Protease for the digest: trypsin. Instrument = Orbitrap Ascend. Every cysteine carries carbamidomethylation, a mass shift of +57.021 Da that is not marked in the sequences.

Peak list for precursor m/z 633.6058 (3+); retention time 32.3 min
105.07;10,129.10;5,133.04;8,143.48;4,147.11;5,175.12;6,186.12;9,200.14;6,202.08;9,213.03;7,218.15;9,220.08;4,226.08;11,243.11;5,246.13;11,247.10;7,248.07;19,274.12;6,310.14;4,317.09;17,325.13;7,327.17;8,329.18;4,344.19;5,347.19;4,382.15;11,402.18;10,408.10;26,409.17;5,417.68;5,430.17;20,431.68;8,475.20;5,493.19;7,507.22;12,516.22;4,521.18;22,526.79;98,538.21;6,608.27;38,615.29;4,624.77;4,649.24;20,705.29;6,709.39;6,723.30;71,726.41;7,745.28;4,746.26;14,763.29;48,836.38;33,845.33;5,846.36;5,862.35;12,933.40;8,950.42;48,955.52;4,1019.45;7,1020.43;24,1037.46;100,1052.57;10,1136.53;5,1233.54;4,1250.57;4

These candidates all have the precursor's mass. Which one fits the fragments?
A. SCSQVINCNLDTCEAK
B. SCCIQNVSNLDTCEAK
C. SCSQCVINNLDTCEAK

B, peptide SCCIQNVSNLDTCEAK.

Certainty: 0.99
Ions assigned: 129.10 -> y_1-H2O; 133.04 -> Imm-C(cam); 147.11 -> y_1; 200.14 -> y_2-H2O; 202.08 -> int SN; 218.15 -> y_2; 220.08 -> a_2; 243.11 -> int QN; 246.13 -> int CI-CO; 248.07 -> b_2; 274.12 -> int CI; 329.18 -> y_3-H2O; 347.19 -> y_3; 402.18 -> int CIQ; 408.10 -> b_3; 493.19 -> a_4; 507.22 -> y_4; 516.22 -> int CIQN; 521.18 -> b_4; 608.27 -> y_5; 649.24 -> b_5; 705.29 -> y_6-H2O; 723.30 -> y_6; 745.28 -> b_6-H2O; 746.26 -> b_6-NH3; 763.29 -> b_6; 836.38 -> y_7; 845.33 -> b_7-NH3; 862.35 -> b_7; 933.40 -> y_8-NH3; 950.42 -> y_8; 1019.45 -> y_9-H2O; 1020.43 -> y_9-NH3; 1037.46 -> y_9; 1136.53 -> y_10; 1233.54 -> y_11-NH3; 1250.57 -> y_11